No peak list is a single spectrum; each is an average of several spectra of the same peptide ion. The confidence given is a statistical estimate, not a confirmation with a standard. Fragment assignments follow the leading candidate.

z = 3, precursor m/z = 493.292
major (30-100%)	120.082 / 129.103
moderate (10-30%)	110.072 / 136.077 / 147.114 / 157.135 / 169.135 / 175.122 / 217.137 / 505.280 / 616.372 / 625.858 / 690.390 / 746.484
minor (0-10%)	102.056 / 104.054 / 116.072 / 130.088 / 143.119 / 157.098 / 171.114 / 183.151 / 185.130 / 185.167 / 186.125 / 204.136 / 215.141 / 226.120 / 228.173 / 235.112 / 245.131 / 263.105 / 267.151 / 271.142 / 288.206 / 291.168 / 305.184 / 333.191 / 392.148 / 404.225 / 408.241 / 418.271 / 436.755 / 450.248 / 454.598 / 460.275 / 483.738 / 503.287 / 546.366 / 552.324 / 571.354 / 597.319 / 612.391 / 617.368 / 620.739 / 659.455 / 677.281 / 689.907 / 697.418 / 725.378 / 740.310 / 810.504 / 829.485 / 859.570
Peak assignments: 102.056 -> imm(E), 120.082 -> imm(F), 129.103 -> y1-H2O, 130.088 -> y1-NH3, 147.114 -> y1, 186.125 -> y2-H2O, 204.136 -> y2, 228.173 -> b2, 305.184 -> y3, 392.148 -> FDE internal, 418.271 -> y4, 460.275 -> y12^3, 546.366 -> y5, 552.324 -> y10^2, 625.858 -> y11^2, 659.455 -> y6, 689.907 -> y12^2, 746.484 -> y7, 859.570 -> y8
Suggested sequence: VKFDELSLKLTGK
ID confidence: very strong
PTMs: none; Elemental formula: C68H116N16O20; Monoisotopic mass: 1476.8552 Da; Matched intensity: 47%; Cleavages seen: 11 of 12; Source protein: Tail-specific protease (prc, P23865); Taxon: Escherichia coli

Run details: The sample material stems from Escherichia coli. These are HCD spectra.